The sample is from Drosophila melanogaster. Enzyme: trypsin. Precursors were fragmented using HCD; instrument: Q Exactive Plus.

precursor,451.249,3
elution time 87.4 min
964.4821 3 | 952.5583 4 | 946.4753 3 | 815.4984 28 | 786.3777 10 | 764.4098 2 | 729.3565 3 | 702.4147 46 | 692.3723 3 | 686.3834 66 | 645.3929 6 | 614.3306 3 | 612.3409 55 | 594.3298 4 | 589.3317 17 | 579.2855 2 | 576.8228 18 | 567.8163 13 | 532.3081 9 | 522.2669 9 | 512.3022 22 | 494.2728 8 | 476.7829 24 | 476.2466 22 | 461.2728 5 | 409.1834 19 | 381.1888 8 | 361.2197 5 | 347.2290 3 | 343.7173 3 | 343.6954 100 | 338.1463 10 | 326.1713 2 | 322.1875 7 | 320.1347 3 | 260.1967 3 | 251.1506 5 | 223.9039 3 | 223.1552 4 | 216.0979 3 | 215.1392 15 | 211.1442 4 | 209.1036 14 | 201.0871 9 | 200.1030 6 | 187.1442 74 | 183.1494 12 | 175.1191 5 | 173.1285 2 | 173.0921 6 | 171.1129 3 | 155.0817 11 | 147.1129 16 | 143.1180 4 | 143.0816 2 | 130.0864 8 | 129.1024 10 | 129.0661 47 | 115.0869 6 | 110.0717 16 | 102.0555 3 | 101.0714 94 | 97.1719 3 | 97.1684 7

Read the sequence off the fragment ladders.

The 3+ precursor at m/z 451.249 corresponds to a neutral mass of 1350.725 Da.

Stepping through the y ions from the C-terminus, beginning from water plus a proton (19.018):
y1 147.1129: +128.0951 = K
y2 260.1967: +113.0838 = L/I
y3 347.2290: +87.0323 = S
y4 461.2728: +114.0438 = N
y5 532.3081: +71.0353 = A
y6 645.3929: +113.0848 = L/I
y7 702.4147: +57.0218 = G
y8 815.4984: +113.0837 = L/I
y9 952.5583: +137.0599 = H
From the last y ion to the whole peptide (MH+): 399.17 = a gap of unknown composition

b series, reading in from the N-terminus, initial value a proton (1.007):
b ion 129.0661: +128.0588 = maybe Q, or A + G; order not shown
b ion 200.1030: +71.0369 = A

Across the two ladders, b 200.1030 to the complement of y 952.5583: 200.08 = maybe A + E; order not shown

These steps get as far as [128.0588]A[200.08]HLGLANSLK, leaving the gaps open. L is written for L/I.

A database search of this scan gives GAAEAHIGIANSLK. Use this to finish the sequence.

128.0588 = GA (calculated 128.059)
200.08 = EA (calculated 200.080)
Calculated mass 1350.726 Da; observed 1350.725 Da.

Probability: 0.99
Matched peaks: a2 at 101.0714 | immonium E at 102.0555 | immonium H at 110.0717 | internal AA-28 at 115.0869 | b2 at 129.0661 | y1-18 at 129.1024 | y1-17 at 130.0864 | internal AA at 143.0816 | internal IG-28 at 143.1180 | y1 at 147.1129 | internal IG at 171.1129 | internal AE-28 at 173.0921 | b3 at 200.1030 | internal AE at 201.0871 | internal AH at 209.1036 | internal HI-28 at 223.1552 | internal HI at 251.1506 | y2 at 260.1967 | internal EAH-18 at 320.1347 | internal AHI at 322.1875 | internal EAH at 338.1463 | y3 at 347.2290 | internal AEAH at 409.1834 | y4 at 461.2728 | y9(2+) at 476.7829 | y10(2+) at 512.3022 | y5 at 532.3081 | y11-18(2+) at 567.8163 | y11(2+) at 576.8228 | y12(2+) at 612.3409 | y6 at 645.3929 | y7 at 702.4147 | y8 at 815.4984 | y9 at 952.5583